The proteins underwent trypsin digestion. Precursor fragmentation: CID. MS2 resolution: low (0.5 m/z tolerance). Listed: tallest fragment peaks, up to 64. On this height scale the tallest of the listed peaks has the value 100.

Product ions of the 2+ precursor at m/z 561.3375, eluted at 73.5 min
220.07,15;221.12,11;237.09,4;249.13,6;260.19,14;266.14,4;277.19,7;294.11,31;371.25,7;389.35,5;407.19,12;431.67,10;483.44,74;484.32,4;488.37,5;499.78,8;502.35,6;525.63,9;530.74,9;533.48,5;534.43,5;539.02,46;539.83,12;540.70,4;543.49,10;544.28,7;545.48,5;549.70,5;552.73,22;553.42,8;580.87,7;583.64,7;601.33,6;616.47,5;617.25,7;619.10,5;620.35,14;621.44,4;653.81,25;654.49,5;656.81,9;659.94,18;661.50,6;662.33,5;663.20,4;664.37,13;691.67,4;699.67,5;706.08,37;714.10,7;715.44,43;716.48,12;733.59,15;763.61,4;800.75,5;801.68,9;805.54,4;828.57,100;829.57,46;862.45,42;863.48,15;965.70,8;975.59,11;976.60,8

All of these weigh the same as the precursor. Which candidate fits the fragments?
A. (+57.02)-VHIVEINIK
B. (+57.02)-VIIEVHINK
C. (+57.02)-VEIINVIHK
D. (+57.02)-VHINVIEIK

Option D, (+57.02)-VHINVIEIK.

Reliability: 0.85
Peak assignments: 260.19 y2; 266.14 a2; 294.11 b2; 371.25 y3-H2O; 407.19 b3; 483.44 y8 2+; 502.35 y4; 601.33 y5; 620.35 b5; 621.44 b5 isotope; 715.44 y6; 716.48 y6 isotope; 828.57 y7; 829.57 y7 isotope; 862.45 b7; 863.48 b7 isotope; 965.70 y8; 975.59 b8; 976.60 b8 isotope